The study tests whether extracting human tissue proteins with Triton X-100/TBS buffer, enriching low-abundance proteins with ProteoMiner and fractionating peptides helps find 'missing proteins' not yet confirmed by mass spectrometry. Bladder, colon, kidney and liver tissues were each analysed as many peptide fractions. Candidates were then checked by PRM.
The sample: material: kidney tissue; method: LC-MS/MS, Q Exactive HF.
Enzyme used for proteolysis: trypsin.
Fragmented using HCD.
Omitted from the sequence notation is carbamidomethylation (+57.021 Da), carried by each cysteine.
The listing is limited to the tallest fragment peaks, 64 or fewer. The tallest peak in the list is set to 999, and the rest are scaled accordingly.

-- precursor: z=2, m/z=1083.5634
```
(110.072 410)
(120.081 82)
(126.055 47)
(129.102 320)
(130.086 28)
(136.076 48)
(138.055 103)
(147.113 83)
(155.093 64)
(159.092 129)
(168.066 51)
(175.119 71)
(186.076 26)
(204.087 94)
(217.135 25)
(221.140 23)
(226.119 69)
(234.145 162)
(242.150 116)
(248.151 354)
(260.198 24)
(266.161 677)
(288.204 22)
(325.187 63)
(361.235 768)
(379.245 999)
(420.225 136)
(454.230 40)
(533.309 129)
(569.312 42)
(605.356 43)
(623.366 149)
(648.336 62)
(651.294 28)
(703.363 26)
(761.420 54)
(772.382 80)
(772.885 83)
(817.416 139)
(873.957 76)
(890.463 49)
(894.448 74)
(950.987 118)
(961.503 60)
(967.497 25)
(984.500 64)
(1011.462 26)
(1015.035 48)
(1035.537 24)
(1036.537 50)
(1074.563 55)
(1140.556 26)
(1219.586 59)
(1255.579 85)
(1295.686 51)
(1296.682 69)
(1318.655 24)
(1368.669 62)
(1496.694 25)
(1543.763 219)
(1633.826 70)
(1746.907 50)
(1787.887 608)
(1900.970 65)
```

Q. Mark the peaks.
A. 147.113 -> y1, 234.145 -> y2, 420.225 -> y3, 533.309 -> y4, 648.336 -> y5, 761.420 -> y6, 890.463 -> y7, 961.503 -> y8, 1219.586 -> y10, 1318.655 -> y11, 1543.763 -> y13, 772.382 -> y13^2, 1787.887 -> y15, 894.448 -> y15^2, 1900.970 -> y16, 950.987 -> y16^2, 1015.035 -> y17^2, 266.161 -> b2, 379.245 -> b3, 623.366 -> b5, 703.363 -> b12^2, 1633.826 -> b14, 817.416 -> b14^2, 1746.907 -> b15, 873.957 -> b15^2, 129.102 -> y1-H2O, 130.086 -> y1-NH3, 248.151 -> b2-H2O, 361.235 -> b3-H2O, 605.356 -> b5-H2O, 1074.563 -> parent-H2O^2, 226.119 -> int(PQ), 325.187 -> int(PQV), 454.230 -> int(PQVE), 569.312 -> int(PFPQV), 110.072 -> Imm-H, 120.081 -> Imm-F, 159.092 -> Imm-W, 772.885 -> y13^2 M+1

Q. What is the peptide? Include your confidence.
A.
1) HKIPFPQVEEAELDLWSK | 0.99